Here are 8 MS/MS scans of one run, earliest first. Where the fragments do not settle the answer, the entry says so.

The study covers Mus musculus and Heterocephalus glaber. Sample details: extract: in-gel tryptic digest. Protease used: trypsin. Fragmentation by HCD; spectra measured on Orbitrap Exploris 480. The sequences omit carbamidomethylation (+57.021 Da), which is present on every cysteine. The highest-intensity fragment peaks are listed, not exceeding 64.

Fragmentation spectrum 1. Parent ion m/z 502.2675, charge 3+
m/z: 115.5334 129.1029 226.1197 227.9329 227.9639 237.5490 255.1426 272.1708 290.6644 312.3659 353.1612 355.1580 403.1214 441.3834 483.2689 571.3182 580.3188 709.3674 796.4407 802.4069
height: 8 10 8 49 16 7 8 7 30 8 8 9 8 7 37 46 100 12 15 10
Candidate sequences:
1. KLQGGSPQEPPNPR (90%)
Ions assigned: 226.1197 (PQ internal), 255.1426 (y2-17), 272.1708 (y2), 290.6644 (y5^2), 483.2689 (y4), 571.3182 (b6), 580.3188 (y5), 709.3674 (y6), 796.4407 (b8)

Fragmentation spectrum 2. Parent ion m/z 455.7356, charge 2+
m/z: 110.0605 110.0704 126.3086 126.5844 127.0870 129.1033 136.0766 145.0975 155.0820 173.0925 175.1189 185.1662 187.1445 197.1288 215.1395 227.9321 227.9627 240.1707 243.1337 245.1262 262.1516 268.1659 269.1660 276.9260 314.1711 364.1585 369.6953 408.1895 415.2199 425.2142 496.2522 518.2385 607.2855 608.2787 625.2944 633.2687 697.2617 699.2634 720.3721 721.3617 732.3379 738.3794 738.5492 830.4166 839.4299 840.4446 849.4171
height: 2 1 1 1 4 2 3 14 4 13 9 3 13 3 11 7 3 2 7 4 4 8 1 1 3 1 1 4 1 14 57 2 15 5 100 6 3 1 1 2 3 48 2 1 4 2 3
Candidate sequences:
1. ATIEAYSR (99%)
Species: Heterocephalus glaber
Ions assigned: 136.0766 (Imm-Y), 145.0975 (a2), 155.0820 (b2-18), 173.0925 (b2), 175.1189 (y1), 187.1445 (TI-28 internal), 197.1288 (TI-18 internal), 215.1395 (TI internal), 243.1337 (IE internal), 245.1262 (y2-17), 262.1516 (y2), 268.1659 (b3-18), 314.1711 (IEA internal), 369.6953 (y6^2), 408.1895 (y3-17), 415.2199 (b4), 425.2142 (y3), 496.2522 (y4), 607.2855 (y5-18), 625.2944 (y5), 720.3721 (y6-18), 738.3794 (y6), 839.4299 (y7)

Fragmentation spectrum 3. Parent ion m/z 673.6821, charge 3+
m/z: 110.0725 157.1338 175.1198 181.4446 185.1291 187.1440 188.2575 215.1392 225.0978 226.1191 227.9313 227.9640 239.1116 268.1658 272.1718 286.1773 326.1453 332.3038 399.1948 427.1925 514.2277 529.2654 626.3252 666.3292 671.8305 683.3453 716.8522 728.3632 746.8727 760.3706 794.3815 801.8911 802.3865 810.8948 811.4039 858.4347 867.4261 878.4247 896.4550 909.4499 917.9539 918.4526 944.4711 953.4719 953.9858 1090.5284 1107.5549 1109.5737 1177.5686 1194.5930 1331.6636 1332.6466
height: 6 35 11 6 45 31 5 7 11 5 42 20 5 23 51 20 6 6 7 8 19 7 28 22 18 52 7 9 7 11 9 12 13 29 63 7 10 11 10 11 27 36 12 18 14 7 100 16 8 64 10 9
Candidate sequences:
1. IATITSTHSPAQQGPQEPR (99%)
Ions assigned: 110.0725 (Imm-H), 157.1338 (a2), 175.1198 (y1), 185.1291 (b2), 187.1440 (TI-28 internal), 215.1392 (TI internal), 225.0978 (HS internal), 226.1191 (PQ internal), 268.1658 (b3-18), 272.1718 (y2), 286.1773 (b3), 326.1453 (STH internal), 427.1925 (TSTH internal), 529.2654 (y4), 626.3252 (y5), 666.3292 (y12^2), 683.3453 (y6), 716.8522 (y13^2), 760.3706 (y14^2), 794.3815 (y7-17), 801.8911 (y15-18^2), 802.3865 (y15-17^2), 810.8948 (y15^2), 811.4039 (y7), 858.4347 (y16-18^2), 867.4261 (y16^2), 909.4499 (y17-17^2), 917.9539 (y17^2), 918.4526 (y17^2 M+1), 944.4711 (y18-18^2), 953.4719 (y18^2), 1090.5284 (y10-17), 1107.5549 (y10), 1177.5686 (y11-17), 1194.5930 (y11), 1331.6636 (y12)

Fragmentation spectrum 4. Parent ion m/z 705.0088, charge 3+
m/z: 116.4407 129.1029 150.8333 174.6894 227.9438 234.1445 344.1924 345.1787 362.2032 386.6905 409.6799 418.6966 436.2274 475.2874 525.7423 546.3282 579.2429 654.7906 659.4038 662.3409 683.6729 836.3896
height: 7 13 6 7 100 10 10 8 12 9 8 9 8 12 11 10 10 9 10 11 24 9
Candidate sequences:
1. GRM(+15.99)SMKEVDEQM(+15.99)LAIQSK (70%)
2. GRMSM(+15.99)KEVDEQM(+15.99)LAIQSK (20%)
Species: Mus musculus
Ions assigned for the first candidate: 129.1029 (y1-18), 234.1445 (y2), 344.1924 (y3-18), 345.1787 (y3-17), 362.2032 (y3), 409.6799 (b7-18^2), 418.6966 (b7^2), 475.2874 (y4), 525.7423 (b9^2), 546.3282 (y5), 579.2429 (b5), 659.4038 (y6), 836.3896 (b7)

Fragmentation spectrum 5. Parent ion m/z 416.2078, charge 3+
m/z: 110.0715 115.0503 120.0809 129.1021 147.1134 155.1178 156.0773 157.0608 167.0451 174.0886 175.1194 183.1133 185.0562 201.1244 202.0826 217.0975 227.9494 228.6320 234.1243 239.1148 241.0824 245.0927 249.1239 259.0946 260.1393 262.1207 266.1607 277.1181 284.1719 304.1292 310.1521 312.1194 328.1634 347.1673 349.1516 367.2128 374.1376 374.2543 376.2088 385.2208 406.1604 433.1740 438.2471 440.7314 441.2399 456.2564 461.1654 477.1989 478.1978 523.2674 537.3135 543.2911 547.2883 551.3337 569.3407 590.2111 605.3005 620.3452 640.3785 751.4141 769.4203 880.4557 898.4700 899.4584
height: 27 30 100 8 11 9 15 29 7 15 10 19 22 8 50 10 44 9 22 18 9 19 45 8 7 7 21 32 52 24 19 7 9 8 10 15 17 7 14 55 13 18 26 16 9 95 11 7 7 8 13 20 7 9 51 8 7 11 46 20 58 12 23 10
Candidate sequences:
1. SNFEEALATHK (99%)
Species: Heterocephalus glaber
Ions assigned: 110.0715 (Imm-H), 120.0809 (Imm-F), 129.1021 (y1-18), 147.1134 (y1), 174.0886 (a2), 185.0562 (b2-17), 202.0826 (b2), 228.6320 (y4^2), 234.1243 (NF-28 internal), 239.1148 (TH internal), 241.0824 (EE-18 internal), 249.1239 (FE-28 internal), 259.0946 (EE internal), 262.1207 (NF internal), 266.1607 (y2-18), 277.1181 (FE internal), 284.1719 (y2), 310.1521 (ATH internal), 349.1516 (b3), 367.2128 (y3-18), 376.2088 (y7-18^2), 385.2208 (y3), 406.1604 (FEE internal), 438.2471 (y4-18), 440.7314 (y8-18^2), 456.2564 (y4), 461.1654 (b4-17), 477.1989 (FEEA internal), 478.1978 (b4), 523.2674 (y9^2), 551.3337 (y5-18), 569.3407 (y5), 590.2111 (b5-17), 640.3785 (y6), 751.4141 (y7-18), 769.4203 (y7), 880.4557 (y8-18), 898.4700 (y8)

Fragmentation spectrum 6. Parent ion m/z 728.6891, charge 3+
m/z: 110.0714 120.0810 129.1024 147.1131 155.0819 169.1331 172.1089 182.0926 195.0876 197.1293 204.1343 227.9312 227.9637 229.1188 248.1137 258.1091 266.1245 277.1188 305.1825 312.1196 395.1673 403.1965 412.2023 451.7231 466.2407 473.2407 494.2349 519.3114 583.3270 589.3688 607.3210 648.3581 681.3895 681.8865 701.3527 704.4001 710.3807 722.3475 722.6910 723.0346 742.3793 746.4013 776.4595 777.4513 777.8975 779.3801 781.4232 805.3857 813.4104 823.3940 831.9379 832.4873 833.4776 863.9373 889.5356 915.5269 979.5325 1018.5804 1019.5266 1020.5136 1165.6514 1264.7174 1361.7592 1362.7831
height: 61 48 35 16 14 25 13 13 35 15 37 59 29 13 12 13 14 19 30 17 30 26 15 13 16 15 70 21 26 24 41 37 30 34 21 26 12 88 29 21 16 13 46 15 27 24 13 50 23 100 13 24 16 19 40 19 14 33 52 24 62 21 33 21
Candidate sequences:
1. QAEETAAFEEVM(+15.99)KDLSLTR (90%)
Ions assigned: 120.0810 (Imm-F), 172.1089 (a2), 182.0926 (b2-18), 312.1196 (b3-17), 589.3688 (y5), 704.4001 (y6), 710.3807 (y12-64^2), 722.6910 (prec-18^3), 742.3793 (y12^2), 777.8975 (y13^2), 813.4104 (y14^2), 831.9379 (y15-64^2), 832.4873 (y7), 863.9373 (y15^2), 915.5269 (y8-64), 979.5325 (y8)

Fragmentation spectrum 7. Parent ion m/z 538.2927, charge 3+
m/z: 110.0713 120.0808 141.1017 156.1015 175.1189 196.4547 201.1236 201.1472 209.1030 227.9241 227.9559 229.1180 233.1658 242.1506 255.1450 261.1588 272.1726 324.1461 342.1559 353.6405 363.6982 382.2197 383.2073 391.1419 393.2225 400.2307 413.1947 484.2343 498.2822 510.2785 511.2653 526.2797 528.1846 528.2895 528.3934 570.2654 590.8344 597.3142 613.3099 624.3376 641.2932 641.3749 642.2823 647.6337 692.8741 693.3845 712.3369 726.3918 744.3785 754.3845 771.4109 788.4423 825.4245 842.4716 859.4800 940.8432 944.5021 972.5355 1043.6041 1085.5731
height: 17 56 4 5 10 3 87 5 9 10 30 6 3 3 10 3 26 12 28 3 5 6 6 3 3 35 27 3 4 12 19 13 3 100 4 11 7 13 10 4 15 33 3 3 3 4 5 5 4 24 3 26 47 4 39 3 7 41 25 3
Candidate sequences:
1. DIGFHAIAFLQQPR (99%)
Species: Heterocephalus glaber
Ions assigned: 110.0713 (Imm-H), 120.0808 (Imm-F), 175.1189 (y1), 201.1236 (a2), 209.1030 (HA internal), 229.1180 (b2), 233.1658 (FL-28 internal), 242.1506 (LQ internal), 255.1450 (y2-17), 261.1588 (FL internal), 272.1726 (y2), 342.1559 (GFH internal), 382.2197 (y3-18), 383.2073 (y3-17), 393.2225 (HAIA internal), 400.2307 (y3), 413.1947 (GFHA internal), 510.2785 (y4-18), 511.2653 (y4-17), 528.2895 (y4), 570.2654 (b5), 590.8344 (y10^2), 624.3376 (y5-17), 641.3749 (y5), 692.8741 (y12^2), 726.3918 (a7), 754.3845 (b7), 771.4109 (y6-17), 788.4423 (y6), 825.4245 (b8), 859.4800 (y7), 1043.6041 (y9), 1085.5731 (b10)

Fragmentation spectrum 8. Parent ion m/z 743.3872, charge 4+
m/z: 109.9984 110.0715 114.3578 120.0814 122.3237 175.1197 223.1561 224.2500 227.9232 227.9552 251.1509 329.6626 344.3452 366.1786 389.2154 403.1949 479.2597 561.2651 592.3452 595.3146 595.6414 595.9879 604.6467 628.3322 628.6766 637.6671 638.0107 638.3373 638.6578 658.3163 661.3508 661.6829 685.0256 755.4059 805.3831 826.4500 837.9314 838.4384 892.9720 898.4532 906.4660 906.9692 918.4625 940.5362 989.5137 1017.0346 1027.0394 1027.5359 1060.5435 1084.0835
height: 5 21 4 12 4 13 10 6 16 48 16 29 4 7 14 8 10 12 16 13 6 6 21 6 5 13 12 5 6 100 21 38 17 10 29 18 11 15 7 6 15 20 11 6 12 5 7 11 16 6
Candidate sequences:
1. HLDIIYAINQQHLDHVAALFPGDVDR (99%)
Ions assigned: 110.0715 (Imm-H), 120.0814 (Imm-F), 175.1197 (y1), 223.1561 (a2), 251.1509 (b2), 329.6626 (y6^2), 366.1786 (b3), 389.2154 (y3), 403.1949 (y7^2), 479.2597 (b4), 561.2651 (y5), 592.3452 (b5), 604.6467 (b15^3), 637.6671 (b16^3), 658.3163 (y6), 661.3508 (b17^3), 661.6829 (b17^3 M+1), 685.0256 (b18^3), 755.4059 (b6), 805.3831 (y7), 826.4500 (b7), 837.9314 (b14^2), 838.4384 (b14^2 M+1), 906.4660 (b15^2), 906.9692 (b15^2 M+1), 918.4625 (y8), 989.5137 (y9), 1027.0394 (b18^2), 1027.5359 (b18^2 M+1), 1060.5435 (y10)